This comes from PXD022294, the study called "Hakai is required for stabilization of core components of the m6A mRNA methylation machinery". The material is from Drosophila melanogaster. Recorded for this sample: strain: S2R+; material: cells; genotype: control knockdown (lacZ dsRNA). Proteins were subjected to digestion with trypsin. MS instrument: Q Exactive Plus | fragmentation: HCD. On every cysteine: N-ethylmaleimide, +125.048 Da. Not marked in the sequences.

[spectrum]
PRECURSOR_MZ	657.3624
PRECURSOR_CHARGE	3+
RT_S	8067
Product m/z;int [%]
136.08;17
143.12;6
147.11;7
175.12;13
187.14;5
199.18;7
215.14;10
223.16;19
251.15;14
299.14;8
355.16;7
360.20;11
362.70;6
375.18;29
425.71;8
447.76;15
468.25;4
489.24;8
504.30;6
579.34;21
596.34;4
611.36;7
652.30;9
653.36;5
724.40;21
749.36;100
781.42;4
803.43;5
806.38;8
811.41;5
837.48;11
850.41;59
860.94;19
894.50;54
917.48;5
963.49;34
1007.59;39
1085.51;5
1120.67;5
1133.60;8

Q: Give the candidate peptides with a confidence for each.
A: AGIKPEQIGIITPYEGQR [confident, 99%]

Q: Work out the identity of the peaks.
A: 175.12 y1, 360.20 y3, 489.24 y4, 652.30 y5, 749.36 y6, 375.18 y6 2+, 850.41 y7, 425.71 y7 2+, 963.49 y8, 1133.60 y10, 596.34 b6, 724.40 b7, 362.70 b7 2+, 837.48 b8, 894.50 b9, 447.76 b9 2+, 1007.59 b10, 504.30 b10 2+, 1120.67 b11, 611.36 b12 2+, 187.14 int(IT-CO), 215.14 int(IT), 355.16 int(PEQ), 468.25 int(PEQI), 136.08 Y immonium

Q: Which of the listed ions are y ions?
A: y1, y3, y4, y5, y6, y7, y8 and y10.

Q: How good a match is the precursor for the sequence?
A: Error in ppm: +1.1 (calculated m/z 657.3617).